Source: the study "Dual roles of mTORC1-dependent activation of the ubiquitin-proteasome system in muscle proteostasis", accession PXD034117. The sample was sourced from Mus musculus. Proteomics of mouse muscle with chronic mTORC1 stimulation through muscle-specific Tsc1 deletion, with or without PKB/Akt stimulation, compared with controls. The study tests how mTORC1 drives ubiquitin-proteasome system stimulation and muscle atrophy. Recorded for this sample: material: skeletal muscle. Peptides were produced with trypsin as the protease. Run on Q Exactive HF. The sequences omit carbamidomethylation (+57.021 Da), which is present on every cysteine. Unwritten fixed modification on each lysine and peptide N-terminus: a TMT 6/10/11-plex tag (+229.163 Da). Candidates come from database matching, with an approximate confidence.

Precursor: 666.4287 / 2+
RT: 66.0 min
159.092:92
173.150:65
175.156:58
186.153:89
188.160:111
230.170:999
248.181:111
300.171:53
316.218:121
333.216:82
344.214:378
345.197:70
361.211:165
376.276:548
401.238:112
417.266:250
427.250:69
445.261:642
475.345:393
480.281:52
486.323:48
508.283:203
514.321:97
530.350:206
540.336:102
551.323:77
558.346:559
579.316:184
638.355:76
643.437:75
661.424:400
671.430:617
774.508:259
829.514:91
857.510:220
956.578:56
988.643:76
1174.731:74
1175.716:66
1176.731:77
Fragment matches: 376.276 is y1 +K | 475.345 is y2 +V | 661.424 is y3 +W | 774.508 is y4 +L | 988.643 is y6 +TI | 344.214 is b1 +N | 445.261 is b2 +T | 558.346 is b3 +I | 671.430 is b4 +L | 857.510 is b5 +W | 956.578 is b6 +V | 427.250 is b2-H2O | 540.336 is b3-H2O | 316.218 is a1 | 417.266 is a2 | 530.350 is a3 | 643.437 is a4 | 829.514 is a5 | 300.171 is int(LW) | 159.092 is immonium W | 230.170 is tag ion
Candidate: NTILWVK
Conf.: secure
Chemical formula: C58[13C]8H108N12[15N]2O14; Calculated monoisotopic mass: 1330.8379 Da; Intensity explained: 77%; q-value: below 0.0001; Species: Mus musculus; Neutral mass: 1330.843 Da; Residues the ladder does not order: none